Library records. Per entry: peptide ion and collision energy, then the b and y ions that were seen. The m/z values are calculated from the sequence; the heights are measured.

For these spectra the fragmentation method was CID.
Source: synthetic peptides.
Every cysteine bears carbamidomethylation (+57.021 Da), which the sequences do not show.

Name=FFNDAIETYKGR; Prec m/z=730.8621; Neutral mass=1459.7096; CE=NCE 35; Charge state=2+
 Product m/z    Abundance        label
     232.140            9           y2
     295.144           12           b2
     360.235           11           y3
     377.198            6         y6^2
     409.187            7           b3
     469.259            9         y8^2
     523.299           27           y4
     524.214           25           b4
     526.772            6         y9^2
     583.794           55        y10^2
     595.251           12           b5
     615.295            2        b10^2
     624.346           52           y5
     657.328           29        y11^2
     708.335           16           b6
     753.389          100           y6
     837.378            4           b7
     866.473           62           y7
     937.510           59           y8
     938.425           27           b8
    1052.537           26           y9
    1101.489            3           b9
    1166.580           38          y10
    1229.584            1          b10
    1286.605            2          b11
    1313.648            1          y11

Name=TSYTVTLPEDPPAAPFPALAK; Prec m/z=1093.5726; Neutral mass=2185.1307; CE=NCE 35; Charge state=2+
 Product m/z    Abundance        label
     331.234            1           y3
     352.150            1           b3
     402.271            1           y4
     453.198            1           b4
     491.790            1        y10^2
     499.324            4           y5
     540.316            1        y11^2
     552.266            1           b5
     597.830            1        y12^2
     646.392            1           y6
     653.314            1           b6
     662.351            1        y13^2
     710.877            1        y14^2
     743.445           11           y7
     766.398            9           b7
     767.419            5        y15^2
     814.482            6           y8
     817.943            1        y16^2
     863.451            1           b8
     867.477            1        y17^2
     885.519            1           y9
     982.572            2          y10
     992.494            1           b9
     999.533            1        y19^2
    1079.625           35          y11
    1107.520            2          b10
    1194.652            4          y12
    1204.573            1          b11
    1301.626            1          b12
    1323.694            1          y13
    1372.663            3          b13
    1420.747          100          y14
    1443.700            5          b14
    1533.831            5          y15
    1540.753            1          b15
    1634.879            6          y16
    1687.821            2          b16
    1733.947            1          y17
    1855.911            1          b18
    1968.995            1          b19

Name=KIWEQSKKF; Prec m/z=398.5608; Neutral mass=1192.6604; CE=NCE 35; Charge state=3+
 Product m/z    Abundance        label
     166.086           11           y1
     211.642            1         y3^2
     242.186            4           b2
     255.158            4         y4^2
     279.158            1         b4^2
     294.181            6           y2
     319.187           13         y5^2
     343.187            2         b5^2
     383.708           11         y6^2
     422.276            3           y3
     428.266            3           b3
     450.751            4         b7^2
     476.748           82         y7^2
     509.308           11           y4
     533.290          100         y8^2
     557.308           10           b4
     637.367            4           y5
     685.367            1           b5
     766.409            5           y6
     772.399            2           b6
     900.494            2           b7
     952.489            1           y7

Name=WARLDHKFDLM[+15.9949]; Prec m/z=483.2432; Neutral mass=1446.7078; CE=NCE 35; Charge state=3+
 Product m/z    Abundance        label
     166.053           16           y1
     258.124            1           b2
     264.158            1         b4^2
     279.137           11           y2
     321.672            3         b5^2
     335.167            1         y5^2
     390.201           16         b6^2
     403.697           16         y6^2
     414.225            2           b3
     454.248           16         b7^2
     461.210            2         y7^2
     517.752            1         y8^2
     527.783            4         b8^2
     541.233            4           y4
     585.296           25         b9^2
     595.803            6         y9^2
     631.322           14        y10^2
     641.838           79        b10^2
     642.336          100           b5
     669.328            9           y5
     779.395            5           b6
     806.387            3           y6
     907.490            1           b7
     921.413            1           y7
    1054.558            1           b8
    1169.585            1           b9

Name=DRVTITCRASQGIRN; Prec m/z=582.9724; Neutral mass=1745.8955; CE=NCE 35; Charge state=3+
 Product m/z    Abundance        label
     186.106            2         b3^2
     230.137            7         y4^2
     272.135           28           b2
     289.162           11           y2
     293.171            4         b5^2
     294.167            4         y5^2
     371.204           13           b3
     373.201            8         y7^2
     402.246            6           y3
     423.711           10         b7^2
     451.252           26         y8^2
     459.267           41           y4
     472.251           24           b4
     501.761           47         b8^2
     531.267           28         y9^2
     537.280           28         b9^2
     580.796            1        b10^2
     581.791            1        y10^2
     585.336            6           b5
     587.326           10           y5
     638.333           36        y11^2
     644.825           56        b11^2
     673.336           78        b12^2
     674.358           34           y6
     686.383           29           b6
     688.857           68        y12^2
     729.878           86        b13^2
     738.391          100        y13^2
     745.395           44           y7
     807.928           88        b14^2
     816.442           36        y14^2
     846.414           11           b7
     901.496            4           y8
    1002.515            2           b8
    1061.527            1           y9
    1160.584            1          b10
    1162.575            1          y10
    1458.748            1          b13

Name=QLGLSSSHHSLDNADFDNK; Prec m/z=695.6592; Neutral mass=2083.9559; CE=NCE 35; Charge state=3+
 Product m/z    Abundance        label
     242.150            4           b2
     261.156           48           y2
     262.129            5         y4^2
     299.171            2           b3
     319.643            1         y5^2
     355.161            1         y6^2
     376.183            3           y3
     412.183            2         y7^2
     412.255            2           b4
     517.754            1        b10^2
     523.251           47           y4
     526.238            1         y9^2
     569.754            4        y10^2
     574.296            9        b11^2
     586.320            5           b6
     631.810           11        b12^2
     638.278           46           y5
     638.284           46        y11^2
     673.352            7           b7
     688.831            2        b13^2
     706.813           11        y12^2
     709.315            7           y6
     750.329           14        y13^2
     781.863           14        b15^2
     793.845           19        y14^2
     810.410            3           b8
     823.358           33           y7
     837.361          100        y15^2
     893.903           10        y16^2
     912.911           41        b17^2
     922.414           71        y17^2
     938.385           23           y8
     947.469            2           b9
     978.956            3        y18^2
    1034.501            1          b10
    1051.469           12           y9
    1138.501           15          y10
    1147.585            2          b11
    1262.612            1          b12
    1275.560            1          y11

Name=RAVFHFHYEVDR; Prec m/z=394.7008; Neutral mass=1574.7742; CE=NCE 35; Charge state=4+
 Product m/z    Abundance        label
     164.111            1         b3^2
     175.119           32           y1
     195.111            2         y3^2
     228.146            3           b2
     237.645            1         b4^2
     253.475            1         b6^3
     273.465            2         y6^3
     290.146           44           y2
     299.161           18         b7^3
     306.174           18         b5^2
     327.214           36           b3
     341.164           45         y5^2
     353.515           11         b8^3
     368.174           32         y8^3
     379.708           12         b6^2
     389.214           72           y3
     409.693            7         y6^2
     417.196           11         y9^3
     429.552            5        b10^3
     448.238          100         b7^2
     467.895           22        b11^3
     473.898            1        y11^3
     474.282           43           b4
     483.227           33         y7^2
     518.257           43           y4
     529.770           12         b8^2
     551.757           44         y8^2
     594.291           26         b9^2
     611.341            8           b5
     625.291            7         y9^2
     643.825            2        b10^2
     674.825            2        y10^2
     681.320           17           y5
     701.339            1        b11^2
     710.344            1        y11^2
     758.410           24           b6
     818.379            5           y6
     895.469            1           b7
     965.448            1           y7

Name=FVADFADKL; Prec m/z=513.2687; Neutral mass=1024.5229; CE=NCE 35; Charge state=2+
 Product m/z    Abundance        label
     247.144           31           b2
     260.197            3           y2
     297.168            1         y5^2
     318.181            6           b3
     375.224            3           y3
     390.200            1         y7^2
     433.208            9           b4
     439.735            1         y8^2
     446.261            6           y4
     447.721           16         b8^2
     580.277            4           b5
     593.329            8           y5
     651.314            4           b6
     708.356           14           y6
     766.341            7           b7
     779.393          100           y7
     878.462            2           y8
     894.436           12           b8

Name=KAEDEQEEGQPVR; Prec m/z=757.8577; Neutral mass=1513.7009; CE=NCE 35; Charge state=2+
 Product m/z    Abundance        label
     274.187            3           y2
     329.182           11           b3
     343.185            1         y6^2
     351.159            1         b6^2
     371.240           94           y3
     444.209           45           b4
     471.736            2         y8^2
     480.201            2         b8^2
     499.299            9           y4
     536.257            1         y9^2
     556.320          100           y5
     573.251           14           b5
     593.770            2        y10^2
     621.268            3        b11^2
     658.292            1        y11^2
     670.802            6        b12^2
     685.363           70           y6
     693.810            6        y12^2
     701.310           18           b6
     814.405           50           y7
     830.353           24           b7
     942.464           58           y8
     959.395           40           b8
    1016.417           13           b9
    1071.506           98           y9
    1144.475           74          b10
    1186.533           46          y10
    1241.528            1          b11
    1315.576           39          y11
    1340.596           28          b12
    1386.613           47          y12

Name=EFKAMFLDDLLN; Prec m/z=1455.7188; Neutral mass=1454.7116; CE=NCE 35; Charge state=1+
 Product m/z    Abundance        label
     476.250            1           b4
     589.283            4           y5
     607.291            3           b5
     754.359            1           b6
     849.435           17           y7
     867.443           13           b7
     980.476            6           y8
     982.470           22           b8
    1051.513            3           y9
    1097.497           27           b9
    1179.608            5          y10
    1210.581           36          b10
    1323.665          100          b11
    1326.676           12          y11